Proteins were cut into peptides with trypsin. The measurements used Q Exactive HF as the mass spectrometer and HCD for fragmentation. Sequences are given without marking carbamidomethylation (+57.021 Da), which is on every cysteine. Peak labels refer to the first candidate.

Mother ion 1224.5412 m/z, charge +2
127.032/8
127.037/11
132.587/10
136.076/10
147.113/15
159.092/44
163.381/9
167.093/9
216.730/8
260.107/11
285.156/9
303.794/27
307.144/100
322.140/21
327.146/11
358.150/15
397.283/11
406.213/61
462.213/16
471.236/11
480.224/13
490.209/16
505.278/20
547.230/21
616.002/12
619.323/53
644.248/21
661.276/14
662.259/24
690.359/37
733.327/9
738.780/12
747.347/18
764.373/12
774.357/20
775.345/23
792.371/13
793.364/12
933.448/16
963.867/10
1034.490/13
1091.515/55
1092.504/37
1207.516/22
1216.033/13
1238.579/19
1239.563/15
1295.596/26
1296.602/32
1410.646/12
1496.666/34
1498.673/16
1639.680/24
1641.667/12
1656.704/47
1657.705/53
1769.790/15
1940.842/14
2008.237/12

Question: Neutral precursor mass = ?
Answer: It is 2447.068 Da, since (m/z − 1.00728) × 2 gives that value.

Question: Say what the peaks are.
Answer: 147.113 [y1]; 307.144 [y2]; 406.213 [y3]; 505.278 [y4]; 619.323 [y5]; 690.359 [y6]; 933.448 [y8]; 1034.490 [y9]; 1091.515 [y10]; 1238.579 [y11]; 1295.596 [y12]; 1496.666 [y14]; 1656.704 [y15]; 1769.790 [y16]; 1940.842 [y18]; 322.140 [b3]; 792.371 [b7]; 1639.680 [y15-NH3]; 490.209 [b4-H2O]; 547.230 [b5-H2O]; 661.276 [b6-H2O]; 662.259 [b6-NH3]; 774.357 [b7-H2O]; 775.345 [b7-NH3]; 764.373 [a7]; 1216.033 [prec-NH3 2+]; 260.107 [internal VC]; 285.156 [internal GNI]; 358.150 [internal WGN]; 471.236 [internal WGNI]; 136.076 [imm(Y)]; 159.092 [imm(W)]; 1296.602 [y12 M+1]; 1657.705 [y15 M+1]

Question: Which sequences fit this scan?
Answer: YGTWGNICSNGFGTNEANVVCK [99%]

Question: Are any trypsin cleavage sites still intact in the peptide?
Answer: Missed sites: 0.